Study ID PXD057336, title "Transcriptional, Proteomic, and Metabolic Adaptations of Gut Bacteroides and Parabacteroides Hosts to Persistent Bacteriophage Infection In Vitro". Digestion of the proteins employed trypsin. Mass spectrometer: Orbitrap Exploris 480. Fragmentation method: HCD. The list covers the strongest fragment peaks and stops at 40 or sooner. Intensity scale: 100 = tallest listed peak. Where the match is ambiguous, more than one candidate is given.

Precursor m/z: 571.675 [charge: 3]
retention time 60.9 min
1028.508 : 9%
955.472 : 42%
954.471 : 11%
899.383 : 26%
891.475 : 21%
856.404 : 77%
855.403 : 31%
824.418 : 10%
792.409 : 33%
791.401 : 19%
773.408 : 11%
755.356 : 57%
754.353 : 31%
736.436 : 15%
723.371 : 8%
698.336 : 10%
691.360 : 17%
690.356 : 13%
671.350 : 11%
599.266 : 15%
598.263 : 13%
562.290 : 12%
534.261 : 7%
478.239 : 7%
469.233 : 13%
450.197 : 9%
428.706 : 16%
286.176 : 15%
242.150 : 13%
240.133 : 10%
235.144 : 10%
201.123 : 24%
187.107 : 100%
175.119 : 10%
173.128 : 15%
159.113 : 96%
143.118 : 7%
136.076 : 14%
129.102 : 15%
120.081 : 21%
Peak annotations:
y1-H2O: 129.102
y3 2+: 159.113
b2: 242.150
y14 2+: 736.436
Proposed peptide: LQVVKAVKEAC(+57.02)GLGLK (low)
Probably mixed in: SVVTGVEM(+15.99)FR, charge 2, m/z 570.79; its peaks: y1 175.119, b2 187.107, b3 286.176, y4 598.263, y6 754.353, y7 855.403, y8 954.471